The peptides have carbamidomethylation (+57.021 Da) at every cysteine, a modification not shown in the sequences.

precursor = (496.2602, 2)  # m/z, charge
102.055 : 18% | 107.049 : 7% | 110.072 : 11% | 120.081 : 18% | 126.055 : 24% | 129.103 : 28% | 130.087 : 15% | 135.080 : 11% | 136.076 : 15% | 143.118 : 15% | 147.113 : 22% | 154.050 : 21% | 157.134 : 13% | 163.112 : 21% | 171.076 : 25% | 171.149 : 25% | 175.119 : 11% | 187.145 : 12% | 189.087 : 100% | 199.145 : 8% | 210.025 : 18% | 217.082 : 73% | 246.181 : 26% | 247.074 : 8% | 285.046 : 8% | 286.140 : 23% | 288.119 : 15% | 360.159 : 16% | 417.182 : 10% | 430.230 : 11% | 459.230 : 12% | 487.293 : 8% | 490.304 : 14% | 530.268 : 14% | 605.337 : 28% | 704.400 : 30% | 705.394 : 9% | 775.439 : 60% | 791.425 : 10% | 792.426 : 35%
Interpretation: SEAVDMLVK (prob. 99%)
Mods: none
Calculated mass: 990.5056 Da
Mass error: +0.3 ppm
Explained intensity: 59%
Measured neutral mass: 990.506 Da
Fragment annotation:
mz,ion
102.055,E immonium
129.103,y1-18
130.087,y1-17
147.113,y1
189.087,a2
217.082,b2
246.181,y2
247.074,internal DM
286.140,internal AVD
288.119,b3
360.159,internal DML
417.182,internal AVDM
459.230,internal VDML
490.304,y4
605.337,y5
704.400,y6
775.439,y7

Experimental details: Cleavage enzyme: trypsin. These are HCD spectra acquired on Q Exactive.